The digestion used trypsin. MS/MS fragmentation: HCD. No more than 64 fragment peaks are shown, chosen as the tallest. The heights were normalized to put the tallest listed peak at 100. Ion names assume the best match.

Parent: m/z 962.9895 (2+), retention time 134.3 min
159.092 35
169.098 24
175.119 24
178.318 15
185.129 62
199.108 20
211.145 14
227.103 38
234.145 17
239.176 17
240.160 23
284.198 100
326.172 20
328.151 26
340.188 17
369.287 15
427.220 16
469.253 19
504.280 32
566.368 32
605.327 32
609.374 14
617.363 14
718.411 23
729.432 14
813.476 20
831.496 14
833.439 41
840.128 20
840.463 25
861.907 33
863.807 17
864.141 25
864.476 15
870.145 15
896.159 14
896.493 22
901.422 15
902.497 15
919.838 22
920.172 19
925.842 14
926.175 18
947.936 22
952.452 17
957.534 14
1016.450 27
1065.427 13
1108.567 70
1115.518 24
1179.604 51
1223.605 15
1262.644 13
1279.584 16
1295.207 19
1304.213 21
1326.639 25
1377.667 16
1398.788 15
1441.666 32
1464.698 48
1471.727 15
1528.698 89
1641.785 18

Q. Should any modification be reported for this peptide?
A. Yes, namely oxidation on M7 and deamidation on N11.

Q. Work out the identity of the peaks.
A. 175.119 (y1) | 185.129 (b2) | 284.198 (b3) | 504.280 (y4) | 605.327 (y5) | 718.411 (y6) | 833.439 (y7) | 1108.567 (y9) | 1179.604 (y10) | 1262.644 (y11-CH4SO) | 1326.639 (y11) | 1377.667 (y12-CH4SO) | 1441.666 (y12) | 1464.698 (y13-CH4SO) | 1528.698 (y13) | 1641.785 (y14)

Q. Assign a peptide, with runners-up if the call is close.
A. IAVISDM[Oxidation]AFQN[Deamidated]LTSLER - near certain

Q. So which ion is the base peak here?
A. The annotation at m/z 284.198 is b3, which stands for the first 3 residues (IAV), charge 1+.

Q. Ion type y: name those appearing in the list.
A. y1, y4, y5, y6, y7, y9, y10, y11, y12, y13 and y14.

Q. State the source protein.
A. Leucine-rich repeat transmembrane protein FLRT2 (FLRT2, O43155), residues 192 to 208.